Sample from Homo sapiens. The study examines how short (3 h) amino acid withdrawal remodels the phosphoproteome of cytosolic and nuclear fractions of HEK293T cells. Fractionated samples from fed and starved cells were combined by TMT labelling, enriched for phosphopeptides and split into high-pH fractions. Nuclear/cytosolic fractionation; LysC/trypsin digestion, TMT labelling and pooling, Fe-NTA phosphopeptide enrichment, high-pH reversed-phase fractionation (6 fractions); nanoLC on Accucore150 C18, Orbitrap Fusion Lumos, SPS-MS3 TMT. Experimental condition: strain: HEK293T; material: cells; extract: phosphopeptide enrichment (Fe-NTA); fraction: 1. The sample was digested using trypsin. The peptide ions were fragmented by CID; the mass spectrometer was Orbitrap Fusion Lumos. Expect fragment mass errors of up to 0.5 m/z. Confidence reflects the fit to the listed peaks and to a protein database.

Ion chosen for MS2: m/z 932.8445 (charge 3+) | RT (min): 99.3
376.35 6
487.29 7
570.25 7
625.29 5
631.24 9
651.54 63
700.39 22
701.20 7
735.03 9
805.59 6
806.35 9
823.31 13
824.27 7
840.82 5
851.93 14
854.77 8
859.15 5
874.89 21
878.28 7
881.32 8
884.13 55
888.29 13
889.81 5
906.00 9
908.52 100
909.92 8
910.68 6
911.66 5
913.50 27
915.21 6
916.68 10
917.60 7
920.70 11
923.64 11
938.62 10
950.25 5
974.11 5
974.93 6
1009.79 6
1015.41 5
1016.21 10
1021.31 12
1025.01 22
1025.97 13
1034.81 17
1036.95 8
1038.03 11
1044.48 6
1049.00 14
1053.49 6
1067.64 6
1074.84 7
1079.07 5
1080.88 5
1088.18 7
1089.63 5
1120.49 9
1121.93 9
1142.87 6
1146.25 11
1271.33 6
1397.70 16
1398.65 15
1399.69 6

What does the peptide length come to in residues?
It contains 20 residues.

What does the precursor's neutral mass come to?
Neutral mass: 2795.512 Da; formula: (m/z − 1.00728) × 3.

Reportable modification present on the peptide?
Yes, report a TMT 6/10/11-plex tag on the N-terminus, a TMT 6/10/11-plex tag on K15, phosphorylation on S16 and a TMT 6/10/11-plex tag on K20.

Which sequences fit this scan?
[+229.1629]-GQPLPTPPAPPDPFK[+229.1629]S[+79.9663]PASK[+229.1629] (98%)

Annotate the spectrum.
* 376.35 = y_1
* 625.29 = b_4
* 631.24 = y_4
* 651.54 = y_8-H3PO4^2
* 700.39 = y_5-H3PO4 or y_8^2
* 806.35 = y_10^2 or b_6-NH3
* 823.31 = b_6
* 824.27 = b_6 isotope
* 854.77 = y_11^2
* 920.70 = b_7
* 938.62 = y_14-H3PO4^2 or y_13^2
* 1034.81 = b_16-H3PO4^2
* 1038.03 = y_15^2
* 1397.70 = b_12
* 1398.65 = b_12 isotope

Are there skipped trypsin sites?
1 missed: after K15.

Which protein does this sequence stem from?
Zinc finger protein 746 (ZNF746, Q6NUN9), residues 598 to 617.

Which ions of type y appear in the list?
y1, y4, y11 and y15.